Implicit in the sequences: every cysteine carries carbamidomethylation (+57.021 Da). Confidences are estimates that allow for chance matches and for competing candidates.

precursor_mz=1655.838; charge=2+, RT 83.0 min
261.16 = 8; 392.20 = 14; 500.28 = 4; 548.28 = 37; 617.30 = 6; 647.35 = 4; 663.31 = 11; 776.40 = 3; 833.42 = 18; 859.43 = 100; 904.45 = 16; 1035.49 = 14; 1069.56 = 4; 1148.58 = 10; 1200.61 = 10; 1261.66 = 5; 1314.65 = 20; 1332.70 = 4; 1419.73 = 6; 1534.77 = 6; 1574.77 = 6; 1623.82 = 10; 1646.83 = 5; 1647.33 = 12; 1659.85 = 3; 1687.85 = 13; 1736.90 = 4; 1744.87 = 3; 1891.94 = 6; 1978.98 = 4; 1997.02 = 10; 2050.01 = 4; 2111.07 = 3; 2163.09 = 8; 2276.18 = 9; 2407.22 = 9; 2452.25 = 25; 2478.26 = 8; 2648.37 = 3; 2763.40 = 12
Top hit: IETRFPDPLMNPYLGFSALLMAGLDGVMNK, almost certain, 99%
Modified residues: none | Molecular formula: C150H236N36O42S3 | Calculated mass: 3309.6600 Da | Share of listed intensity explained: 99% | Backbone bonds with an ion: 22 of 29 | Protein: Glutamine synthetase (glnA1, Q0K990) | Location: 359-388 | Organism: Cupriavidus necator | Neutral mass: 3309.661 Da | Residues the ladder does not order: I1-E2, T3-R4, P6-D7, P8-L9, P12-Y13, G26-V27, N29-K30
Ions assigned: 261.16 [y2], 392.20 [y3], 500.28 [b4], 548.28 [y5], 647.35 [b5], 663.31 [y6], 776.40 [y7], 833.42 [y8], 859.43 [b7], 904.45 [y9], 1035.49 [y10], 1069.56 [b9], 1148.58 [y11], 1200.61 [b10], 1261.66 [y12], 1314.65 [b11], 1332.70 [y13], 1419.73 [y14], 1534.77 [y28++], 1574.77 [b13], 1623.82 [y16], 1646.83 [parent-H2O++], 1647.33 [parent-NH3++], 1659.85 [a14], 1687.85 [b14], 1736.90 [y17], 1744.87 [b15], 1891.94 [b16], 1978.98 [b17], 1997.02 [y19], 2050.01 [b18], 2111.07 [y20], 2163.09 [b19], 2276.18 [b20], 2407.22 [b21], 2452.25 [y23], 2478.26 [b22], 2648.37 [b24], 2763.40 [b25]

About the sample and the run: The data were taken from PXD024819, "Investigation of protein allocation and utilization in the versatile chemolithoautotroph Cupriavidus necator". The origin of the sample is Cupriavidus necator H16. Digest: trypsin. Instrument and fragmentation method: Q Exactive HF, HCD.